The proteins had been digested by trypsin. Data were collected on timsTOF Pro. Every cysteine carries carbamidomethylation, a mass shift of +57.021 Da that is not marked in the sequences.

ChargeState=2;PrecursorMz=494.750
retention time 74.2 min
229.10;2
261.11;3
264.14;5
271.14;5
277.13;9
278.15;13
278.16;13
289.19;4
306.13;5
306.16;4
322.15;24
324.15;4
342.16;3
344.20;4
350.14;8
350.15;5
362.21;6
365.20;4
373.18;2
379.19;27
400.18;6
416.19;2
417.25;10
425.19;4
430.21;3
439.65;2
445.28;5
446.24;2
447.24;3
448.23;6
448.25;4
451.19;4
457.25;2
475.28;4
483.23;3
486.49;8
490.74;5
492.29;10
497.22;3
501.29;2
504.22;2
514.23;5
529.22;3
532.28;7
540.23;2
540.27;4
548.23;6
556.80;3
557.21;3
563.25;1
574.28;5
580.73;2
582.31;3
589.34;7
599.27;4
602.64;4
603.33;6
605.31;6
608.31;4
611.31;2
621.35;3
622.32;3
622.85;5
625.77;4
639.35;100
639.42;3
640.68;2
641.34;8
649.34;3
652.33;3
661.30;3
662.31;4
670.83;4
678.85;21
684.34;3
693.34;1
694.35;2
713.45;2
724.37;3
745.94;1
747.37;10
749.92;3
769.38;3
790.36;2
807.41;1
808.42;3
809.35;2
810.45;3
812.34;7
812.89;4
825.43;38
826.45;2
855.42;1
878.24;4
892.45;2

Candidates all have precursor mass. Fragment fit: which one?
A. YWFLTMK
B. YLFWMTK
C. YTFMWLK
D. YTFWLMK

Answer: A, YWFLTMK.

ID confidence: very high
Peak labels:
278.15	y2
322.15	a2
344.20	FLT-H2O internal
350.15	b2
362.21	FLT internal
379.19	y3
447.24	WFL internal
492.29	y4
497.22	b3
621.35	y5-H2O
622.32	y5-NH3
639.35	y5
693.34	b5-H2O
807.41	y6-H2O
825.43	y6